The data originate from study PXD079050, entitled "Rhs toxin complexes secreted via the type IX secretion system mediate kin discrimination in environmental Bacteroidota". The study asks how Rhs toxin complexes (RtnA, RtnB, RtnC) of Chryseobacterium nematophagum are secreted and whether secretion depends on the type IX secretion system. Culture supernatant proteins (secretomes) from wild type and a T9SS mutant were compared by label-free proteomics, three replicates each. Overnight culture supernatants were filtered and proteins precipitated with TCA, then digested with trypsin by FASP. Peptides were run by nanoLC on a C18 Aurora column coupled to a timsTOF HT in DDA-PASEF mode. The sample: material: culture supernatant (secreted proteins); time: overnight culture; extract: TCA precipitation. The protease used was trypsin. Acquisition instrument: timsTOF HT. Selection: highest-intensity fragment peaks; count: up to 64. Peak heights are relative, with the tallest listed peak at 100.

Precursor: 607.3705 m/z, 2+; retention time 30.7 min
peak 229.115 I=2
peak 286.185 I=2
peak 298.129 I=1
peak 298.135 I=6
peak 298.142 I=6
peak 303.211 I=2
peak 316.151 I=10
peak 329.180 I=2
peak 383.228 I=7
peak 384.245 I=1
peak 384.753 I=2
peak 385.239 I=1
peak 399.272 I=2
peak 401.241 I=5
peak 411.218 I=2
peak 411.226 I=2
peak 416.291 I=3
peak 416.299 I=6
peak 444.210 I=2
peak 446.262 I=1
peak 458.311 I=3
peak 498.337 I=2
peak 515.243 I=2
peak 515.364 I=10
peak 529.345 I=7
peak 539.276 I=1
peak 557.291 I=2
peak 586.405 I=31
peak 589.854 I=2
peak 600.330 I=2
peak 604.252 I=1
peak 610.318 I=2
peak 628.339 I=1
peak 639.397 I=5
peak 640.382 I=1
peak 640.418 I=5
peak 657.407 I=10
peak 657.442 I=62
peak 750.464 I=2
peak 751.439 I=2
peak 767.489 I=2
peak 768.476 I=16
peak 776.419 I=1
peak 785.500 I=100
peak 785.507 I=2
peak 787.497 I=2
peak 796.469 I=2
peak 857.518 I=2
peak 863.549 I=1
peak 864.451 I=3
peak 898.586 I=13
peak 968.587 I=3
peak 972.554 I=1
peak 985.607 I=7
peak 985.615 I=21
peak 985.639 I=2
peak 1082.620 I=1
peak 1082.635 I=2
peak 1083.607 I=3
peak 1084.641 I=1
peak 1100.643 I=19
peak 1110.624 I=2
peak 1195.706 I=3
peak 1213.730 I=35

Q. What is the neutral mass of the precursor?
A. 1212.726 Da. Working: subtract the proton mass 1.00728 from the m/z, then multiply by 2.

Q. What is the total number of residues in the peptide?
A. It has 11 residues.

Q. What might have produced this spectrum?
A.
  LDSIQAAVLRK - 99%

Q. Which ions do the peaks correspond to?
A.
ion	m/z
b2	229.12
y2-NH3	286.19
b3-H2O	298.14
y2	303.21
b3	316.15
internal SIQ	329.18
y3-NH3	399.27
b4-H2O	411.23
y3	416.30
internal DSIQ	444.21
y4-NH3	498.34
y4	515.36
b5-H2O	539.28
b5	557.29
y5	586.41
b6-H2O	610.32
b6	628.34
y6-NH3	640.42
y6	657.44
y7-NH3	768.48
y7	785.50
y8	898.59
y9-NH3	968.59
y9	985.62
y10-H2O	1082.64
y10-NH3	1083.61
y10	1100.64
precursor	1213.73

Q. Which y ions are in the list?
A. y2, y3, y4, y5, y6, y7, y8, y9 and y10.

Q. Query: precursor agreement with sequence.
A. m/z (calc) = 607.3668; error = +6.1 ppm.

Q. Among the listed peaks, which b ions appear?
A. b2, b3, b5 and b6.

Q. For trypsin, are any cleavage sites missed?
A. Yes, 1: after R10.